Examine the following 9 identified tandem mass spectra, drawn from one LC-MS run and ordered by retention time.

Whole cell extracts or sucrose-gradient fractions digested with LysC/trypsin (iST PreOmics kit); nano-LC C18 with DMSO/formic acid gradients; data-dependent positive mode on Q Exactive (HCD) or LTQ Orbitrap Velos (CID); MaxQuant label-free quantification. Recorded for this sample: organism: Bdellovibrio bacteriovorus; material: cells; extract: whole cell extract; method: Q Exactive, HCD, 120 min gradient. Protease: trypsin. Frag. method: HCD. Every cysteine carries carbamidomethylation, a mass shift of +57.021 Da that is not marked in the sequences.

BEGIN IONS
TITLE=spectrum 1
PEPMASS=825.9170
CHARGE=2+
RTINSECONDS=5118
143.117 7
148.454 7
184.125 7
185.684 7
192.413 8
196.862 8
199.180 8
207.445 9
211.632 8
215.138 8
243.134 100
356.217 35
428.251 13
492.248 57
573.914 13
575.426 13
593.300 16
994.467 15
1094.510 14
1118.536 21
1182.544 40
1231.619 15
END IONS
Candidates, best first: {"LEILSTSNAETPM[Oxidation]TK": "very likely"}
Formula: C69H119N17O27S
Precursor mass error: +0.8 ppm
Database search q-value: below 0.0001
Taxon: Bdellovibrio bacteriovorus
Stretches of unproven order: L1-E2, S5-T6, S7-E10, P12-K15
Peak annotations: 492.248 y4 | 593.300 y5 | 994.467 y9 | 1182.544 y11 | 243.134 b2 | 356.217 b3 | 428.251 y4-CH4SO | 1118.536 y11-CH4SO | 1231.619 y12-CH4SO | 215.138 a2

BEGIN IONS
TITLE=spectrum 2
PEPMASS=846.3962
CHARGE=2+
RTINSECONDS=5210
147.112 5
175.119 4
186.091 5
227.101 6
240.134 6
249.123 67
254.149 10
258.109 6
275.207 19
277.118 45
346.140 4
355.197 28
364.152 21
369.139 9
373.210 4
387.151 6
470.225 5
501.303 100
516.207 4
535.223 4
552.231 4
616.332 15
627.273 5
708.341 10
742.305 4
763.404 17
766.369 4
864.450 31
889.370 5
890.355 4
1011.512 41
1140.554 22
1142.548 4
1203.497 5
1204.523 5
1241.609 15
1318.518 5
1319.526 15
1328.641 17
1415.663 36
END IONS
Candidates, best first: {"FESSTEFTFDPEKK": "near certain"}
Formula: C77H110N16O27
Precursor mass error: +3.1 ppm
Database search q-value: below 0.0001
Taxon: Bdellovibrio bacteriovorus
Stretches of unproven order: F1-E2, P11-E12
Peak annotations: 147.112 y1 | 275.207 y2 | 501.303 y4 | 616.332 y5 | 763.404 y6 | 864.450 y7 | 1011.512 y8 | 1140.554 y9 | 1241.609 y10 | 1328.641 y11 | 1415.663 y12 | 708.341 y12^2 | 277.118 b2 | 364.152 b3 | 552.231 b5 | 346.140 b3-H2O | 249.123 a2 | 227.101 int. PE | 355.197 int. PEK | 470.225 int. DPEK

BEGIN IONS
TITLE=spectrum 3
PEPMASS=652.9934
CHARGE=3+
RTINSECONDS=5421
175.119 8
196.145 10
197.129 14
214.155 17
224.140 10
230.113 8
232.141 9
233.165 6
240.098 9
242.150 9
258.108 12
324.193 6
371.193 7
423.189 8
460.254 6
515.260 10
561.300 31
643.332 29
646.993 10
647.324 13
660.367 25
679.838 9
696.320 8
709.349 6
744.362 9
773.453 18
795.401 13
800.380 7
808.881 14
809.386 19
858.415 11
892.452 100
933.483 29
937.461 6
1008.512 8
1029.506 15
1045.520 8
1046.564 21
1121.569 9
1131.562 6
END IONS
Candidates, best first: {"QLVEEDLTHPSYEIQR": "near certain"}
Formula: C85H133N23O30
Precursor mass error: -0.3 ppm
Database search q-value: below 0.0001
Taxon: Bdellovibrio bacteriovorus
Stretches of unproven order: Q1-L2, D6-T8, S11-Q15
Peak annotations: 175.119 y1 | 795.401 y6 | 892.452 y7 | 1029.506 y8 | 515.260 y8^2 | 679.838 y11^2 | 744.362 y12^2 | 808.881 y13^2 | 858.415 y14^2 | 242.150 b2 | 224.140 b2-H2O | 324.193 b3-NH3 | 696.320 b6-H2O | 214.155 a2 | 646.993 parent-H2O^3 | 647.324 parent-NH3^3 | 371.193 int. EIQ | 809.386 y13^2+i

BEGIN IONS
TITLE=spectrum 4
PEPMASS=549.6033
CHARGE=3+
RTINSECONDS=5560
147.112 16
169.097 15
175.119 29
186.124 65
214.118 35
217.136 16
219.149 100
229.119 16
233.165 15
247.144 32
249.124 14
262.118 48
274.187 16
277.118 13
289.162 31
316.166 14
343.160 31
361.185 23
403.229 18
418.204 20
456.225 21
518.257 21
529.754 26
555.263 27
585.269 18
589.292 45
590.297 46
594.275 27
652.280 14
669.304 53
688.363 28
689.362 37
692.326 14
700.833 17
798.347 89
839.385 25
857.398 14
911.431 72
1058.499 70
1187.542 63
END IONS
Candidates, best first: {"VFNVEFIENHENR": "near certain"}
Formula: C73H107N21O23
Precursor mass error: +1.9 ppm
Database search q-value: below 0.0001
Taxon: Bdellovibrio bacteriovorus
Stretches of unproven order: V1-F2
Peak annotations: 175.119 y1 | 289.162 y2 | 418.204 y3 | 555.263 y4 | 669.304 y5 | 798.347 y6 | 911.431 y7 | 456.225 y7^2 | 1058.499 y8 | 529.754 y8^2 | 1187.542 y9 | 594.275 y9^2 | 700.833 y11^2 | 247.144 b2 | 361.185 b3 | 589.292 b5 | 652.280 y5-NH3 | 585.269 y9-H2O^2 | 219.149 a2 | 186.124 int. NV-CO | 214.118 int. NV | 229.119 int. VE | 249.124 int. EF-CO | 262.118 int. FN | 277.118 int. EF | 343.160 int. NVE

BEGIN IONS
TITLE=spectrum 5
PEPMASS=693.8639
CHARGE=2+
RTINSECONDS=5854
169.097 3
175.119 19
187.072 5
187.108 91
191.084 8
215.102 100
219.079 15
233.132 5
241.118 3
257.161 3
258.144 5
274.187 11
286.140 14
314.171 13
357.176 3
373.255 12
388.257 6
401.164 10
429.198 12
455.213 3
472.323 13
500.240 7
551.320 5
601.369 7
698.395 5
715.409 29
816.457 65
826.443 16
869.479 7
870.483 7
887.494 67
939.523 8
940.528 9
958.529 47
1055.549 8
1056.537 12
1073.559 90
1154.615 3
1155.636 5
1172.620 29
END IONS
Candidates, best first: {"DVVDAATNEVVVR": "near certain"}
Formula: C58H99N17O22
Precursor mass error: -1.3 ppm
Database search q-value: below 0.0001
Taxon: Bdellovibrio bacteriovorus
Stretches of unproven order: D1-V2
Peak annotations: 175.119 y1 | 274.187 y2 | 373.255 y3 | 472.323 y4 | 601.369 y5 | 715.409 y6 | 816.457 y7 | 887.494 y8 | 958.529 y9 | 1073.559 y10 | 1172.620 y11 | 215.102 b2 | 314.171 b3 | 429.198 b4 | 500.240 b5 | 257.161 y2-NH3 | 869.479 y8-H2O | 940.528 y9-H2O | 1055.549 y10-H2O | 1056.537 y10-NH3 | 1154.615 y11-H2O | 187.108 a2 | 187.072 int. DA | 286.140 int. VDA | 357.176 int. VDAA | 870.483 y8-H2O+i

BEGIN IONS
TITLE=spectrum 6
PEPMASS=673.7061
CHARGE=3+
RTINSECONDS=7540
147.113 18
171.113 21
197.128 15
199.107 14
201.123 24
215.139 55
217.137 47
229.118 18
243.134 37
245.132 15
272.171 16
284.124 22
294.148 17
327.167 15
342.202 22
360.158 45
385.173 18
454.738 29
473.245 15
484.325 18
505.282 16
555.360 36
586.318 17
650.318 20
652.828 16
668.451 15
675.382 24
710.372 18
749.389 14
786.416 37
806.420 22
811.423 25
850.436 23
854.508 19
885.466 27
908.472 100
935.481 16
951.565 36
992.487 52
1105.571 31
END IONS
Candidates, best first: {"LAQSEVTGVLLPTADLYTK": "very likely"}
Formula: C91H151N21O30
Precursor mass error: +1.4 ppm
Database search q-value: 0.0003
Taxon: Bdellovibrio bacteriovorus
Stretches of unproven order: L1-V9, A14-T18
Peak annotations: 147.113 y1 | 710.372 y6 | 811.423 y7 | 908.472 y8 | 454.738 y8^2 | 885.466 b9 | 385.173 int. PTAD
Probable co-eluting peptide: MLDILEPTQQTVDQLM[Oxidation]K (3+, m/z 673.68): 245.132 b2 | 294.148 y2 | 360.158 b3 | 473.245 b4 | 650.318 y5 | 749.389 y6 | 850.436 y7

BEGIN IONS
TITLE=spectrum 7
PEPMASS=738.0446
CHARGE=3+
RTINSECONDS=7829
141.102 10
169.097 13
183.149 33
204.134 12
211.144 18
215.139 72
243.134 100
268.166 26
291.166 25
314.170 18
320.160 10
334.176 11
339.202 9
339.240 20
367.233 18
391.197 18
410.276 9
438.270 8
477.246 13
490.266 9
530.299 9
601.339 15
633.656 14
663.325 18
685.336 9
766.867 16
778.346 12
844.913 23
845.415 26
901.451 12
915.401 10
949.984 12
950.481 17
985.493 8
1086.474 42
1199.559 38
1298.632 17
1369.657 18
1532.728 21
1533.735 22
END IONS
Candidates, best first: {"LEAPLGVYAVLGNHDWWSGK": "near certain"}
Formula: C104H150N26O28
Precursor mass error: +0.3 ppm
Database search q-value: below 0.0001
Taxon: Bdellovibrio bacteriovorus
Stretches of unproven order: L1-E2, G6-V7, G12-H14, G19-K20
Peak annotations: 204.134 y2 | 291.166 y3 | 477.246 y4 | 663.325 y5 | 778.346 y6 | 1086.474 y9 | 1199.559 y10 | 1298.632 y11 | 1369.657 y12 | 685.336 y12^2 | 1532.728 y13 | 766.867 y13^2 | 844.913 y15^2 | 901.451 y16^2 | 949.984 y17^2 | 633.656 y17^3 | 985.493 y18^2 | 243.134 b2 | 314.170 b3 | 215.139 a2 | 141.102 int. AP-CO | 169.097 int. AP | 183.149 int. PL-CO | 211.144 int. PL | 268.166 int. PLG | 320.160 int. GVY | 334.176 int. VYA | 339.202 int. APLG | 367.233 int. PLGV | 391.197 int. GVYA | 530.299 int. PLGVY | 601.339 int. PLGVYA | 845.415 y15^2+i | 950.481 y17^2+i | 1533.735 y13+i

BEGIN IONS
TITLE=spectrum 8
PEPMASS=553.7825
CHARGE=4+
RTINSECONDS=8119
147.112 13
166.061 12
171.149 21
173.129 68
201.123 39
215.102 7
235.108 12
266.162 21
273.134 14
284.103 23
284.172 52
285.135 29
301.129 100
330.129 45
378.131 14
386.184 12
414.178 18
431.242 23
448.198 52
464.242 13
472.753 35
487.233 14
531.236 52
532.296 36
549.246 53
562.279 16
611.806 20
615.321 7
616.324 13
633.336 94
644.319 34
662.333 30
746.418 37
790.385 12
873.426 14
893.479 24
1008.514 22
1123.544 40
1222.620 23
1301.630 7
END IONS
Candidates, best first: {"YHFTIQTVVDDFLTTFHK": "near certain"}
Formula: C105H150N24O29
Precursor mass error: +0.4 ppm
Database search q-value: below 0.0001
Taxon: Bdellovibrio bacteriovorus
Stretches of unproven order: Y1-H2, T7-V8
Peak annotations: 147.112 y1 | 284.172 y2 | 431.242 y3 | 532.296 y4 | 633.336 y5 | 746.418 y6 | 893.479 y7 | 1008.514 y8 | 1123.544 y9 | 562.279 y9^2 | 1222.620 y10 | 611.806 y10^2 | 301.129 b2 | 448.198 b3 | 549.246 b4 | 662.333 b5 | 790.385 b6 | 266.162 y2-H2O | 615.321 y5-H2O | 531.236 b4-H2O | 644.319 b5-H2O | 873.426 b7-H2O | 487.233 b8-NH3^2 | 1301.630 b11-H2O | 273.134 a2 | 173.129 int. TV-CO | 201.123 int. TV | 215.102 int. VD | 285.135 int. HF | 330.129 int. VDD | 378.131 int. DDF | 386.184 int. HFT

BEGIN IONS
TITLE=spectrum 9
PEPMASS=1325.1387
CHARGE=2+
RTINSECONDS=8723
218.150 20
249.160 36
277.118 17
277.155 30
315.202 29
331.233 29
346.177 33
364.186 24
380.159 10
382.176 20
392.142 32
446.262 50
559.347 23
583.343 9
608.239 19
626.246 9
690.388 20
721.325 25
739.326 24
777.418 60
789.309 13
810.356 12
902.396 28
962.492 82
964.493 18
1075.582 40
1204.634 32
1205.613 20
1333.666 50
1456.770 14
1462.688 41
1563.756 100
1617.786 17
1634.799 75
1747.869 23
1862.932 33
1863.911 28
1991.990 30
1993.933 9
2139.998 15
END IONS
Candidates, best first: {"LYSFFEDLATEEELGQSMIDLAK": "near certain"}
Formula: C119H181N25O41S
Precursor mass error: +2.3 ppm
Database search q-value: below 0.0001
Taxon: Bdellovibrio bacteriovorus
Stretches of unproven order: L1-Y2, F4-E6, G15-Q16, A22-K23
Peak annotations: 218.150 y2 | 331.233 y3 | 446.262 y4 | 559.347 y5 | 690.388 y6 | 777.418 y7 | 962.492 y9 | 1075.582 y10 | 1204.634 y11 | 1333.666 y12 | 1462.688 y13 | 1563.756 y14 | 1634.799 y15 | 1747.869 y16 | 1862.932 y17 | 277.155 b2 | 364.186 b3 | 902.396 b7 | 1617.786 y15-NH3 | 346.177 b3-H2O | 249.160 a2 | 277.118 int. FE | 382.176 int. SFF | 392.142 int. FED